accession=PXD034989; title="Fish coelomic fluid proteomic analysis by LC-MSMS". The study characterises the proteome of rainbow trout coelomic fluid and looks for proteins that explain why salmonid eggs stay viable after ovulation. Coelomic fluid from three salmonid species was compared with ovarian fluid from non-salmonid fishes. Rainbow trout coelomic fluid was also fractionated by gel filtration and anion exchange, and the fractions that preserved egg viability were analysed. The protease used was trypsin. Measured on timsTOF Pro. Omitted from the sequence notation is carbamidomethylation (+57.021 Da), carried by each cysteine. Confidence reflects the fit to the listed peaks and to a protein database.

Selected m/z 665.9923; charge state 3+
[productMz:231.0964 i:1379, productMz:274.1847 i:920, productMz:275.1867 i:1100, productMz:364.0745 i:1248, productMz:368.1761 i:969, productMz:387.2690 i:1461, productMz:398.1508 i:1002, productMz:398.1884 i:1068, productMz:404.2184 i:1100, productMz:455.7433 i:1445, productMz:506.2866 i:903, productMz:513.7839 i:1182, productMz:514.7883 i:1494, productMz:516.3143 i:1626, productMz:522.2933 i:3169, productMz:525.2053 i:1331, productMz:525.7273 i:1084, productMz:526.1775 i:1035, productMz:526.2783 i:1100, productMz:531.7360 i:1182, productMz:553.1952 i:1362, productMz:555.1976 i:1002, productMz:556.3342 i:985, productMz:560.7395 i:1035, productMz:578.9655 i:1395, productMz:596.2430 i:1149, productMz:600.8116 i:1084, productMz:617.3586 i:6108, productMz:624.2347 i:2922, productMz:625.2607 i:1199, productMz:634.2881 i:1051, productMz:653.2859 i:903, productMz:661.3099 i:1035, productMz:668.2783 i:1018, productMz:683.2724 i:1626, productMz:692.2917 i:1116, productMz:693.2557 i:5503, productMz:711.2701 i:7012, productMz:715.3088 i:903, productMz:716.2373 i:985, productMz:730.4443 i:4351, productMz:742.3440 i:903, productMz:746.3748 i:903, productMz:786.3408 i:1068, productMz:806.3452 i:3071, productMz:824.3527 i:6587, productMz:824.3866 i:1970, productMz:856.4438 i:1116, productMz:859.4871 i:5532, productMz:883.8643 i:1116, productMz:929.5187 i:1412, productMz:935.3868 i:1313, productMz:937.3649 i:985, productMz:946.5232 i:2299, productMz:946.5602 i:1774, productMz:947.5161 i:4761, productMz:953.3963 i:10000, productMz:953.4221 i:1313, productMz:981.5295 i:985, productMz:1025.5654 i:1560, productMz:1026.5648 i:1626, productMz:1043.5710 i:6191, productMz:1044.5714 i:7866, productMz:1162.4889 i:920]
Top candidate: GNDHEASLEPSELTELVR (prob. 99%)
PTMs: none
Calculated monoisotopic mass: 1994.9545 Da
Explained intensity: 67%
Neutral mass: 1994.955 Da
Fragment annotation: {"231.10": "int. TE", "274.18": "y2", "387.27": "y3", "513.78": "y9-NH3^2+", "516.31": "y4", "522.29": "y9^2+", "525.21": "a5", "525.73": "b10^2+", "553.20": "b5", "560.74": "b11-NH3^2+", "596.24": "a6", "617.36": "y5", "624.23": "b6", "625.26": "b12-NH3^2+", "683.27": "a7", "693.26": "b7-H2O", "711.27": "b7", "730.44": "y6", "806.35": "b8-H2O", "824.35": "b8", "859.49": "y7", "935.39": "b9-H2O", "946.52": "y8", "953.40": "b9", "1025.57": "y9-H2O", "1026.56": "y9-H2O iso1", "1043.57": "y9", "1044.57": "y9 iso1"}